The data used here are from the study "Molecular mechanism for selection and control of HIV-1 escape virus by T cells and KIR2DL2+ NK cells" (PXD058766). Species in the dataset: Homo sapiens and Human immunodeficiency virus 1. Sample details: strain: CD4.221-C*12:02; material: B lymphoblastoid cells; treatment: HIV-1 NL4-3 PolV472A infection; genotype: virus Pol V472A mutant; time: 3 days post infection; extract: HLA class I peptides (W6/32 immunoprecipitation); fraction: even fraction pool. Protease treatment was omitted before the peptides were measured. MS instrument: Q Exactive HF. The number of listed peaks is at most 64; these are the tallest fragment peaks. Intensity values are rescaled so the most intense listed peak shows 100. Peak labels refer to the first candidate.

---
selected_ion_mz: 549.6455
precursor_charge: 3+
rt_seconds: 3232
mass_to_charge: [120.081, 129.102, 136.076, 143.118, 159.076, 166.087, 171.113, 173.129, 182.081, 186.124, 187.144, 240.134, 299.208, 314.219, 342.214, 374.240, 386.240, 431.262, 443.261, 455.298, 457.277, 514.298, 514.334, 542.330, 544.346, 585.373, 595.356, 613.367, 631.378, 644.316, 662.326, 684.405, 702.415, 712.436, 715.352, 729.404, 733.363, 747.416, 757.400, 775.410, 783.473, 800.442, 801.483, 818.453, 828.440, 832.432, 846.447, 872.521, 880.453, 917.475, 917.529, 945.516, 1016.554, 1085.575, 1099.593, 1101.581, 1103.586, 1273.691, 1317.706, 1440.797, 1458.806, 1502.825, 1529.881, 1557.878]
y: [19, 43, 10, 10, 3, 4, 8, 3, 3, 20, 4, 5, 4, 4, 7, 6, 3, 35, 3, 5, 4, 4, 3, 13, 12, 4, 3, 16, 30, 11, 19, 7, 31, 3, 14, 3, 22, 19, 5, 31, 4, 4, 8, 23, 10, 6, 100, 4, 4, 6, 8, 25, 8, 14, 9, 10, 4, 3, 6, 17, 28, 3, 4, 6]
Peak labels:
- y4, 374.240
- y5 +G, 431.262
- y6 +L, 544.346
- y7 +S, 631.378
- y8 +A, 702.415
- y9 +V, 801.483
- y10 +A, 872.521
- b6, 662.326
- b7 +I, 775.410
- b8 +A, 846.447
- b9 +V, 945.516
- b10 +A, 1016.554
- b11 +S, 1103.586
- b13 +LG, 1273.691
- b15 +KG, 1458.806
- b16 +V, 1557.878
- y2-H2O, 171.113
- y7-H2O, 613.367
- y8-H2O, 684.405
- y9-H2O, 783.473
- b6-H2O, 644.316
- b7-H2O, 757.400
- b8-H2O, 828.440
- b11-H2O, 1085.575
- b15-H2O, 1440.797
- a7, 747.416
- a8, 818.453
- a16, 1529.881
- internal AS, 159.076
- internal GK, 186.124
- internal LGK, 299.208
- internal GKGV, 342.214
- internal SLGK, 386.240
- imm(Y), 136.076
Best match: GPRSYTIAVASLGKGVA
P(correct): 0.99
Calculated monoisotopic mass: 1645.9152 Da | Intensity explained: 70% | Taxon: Homo sapiens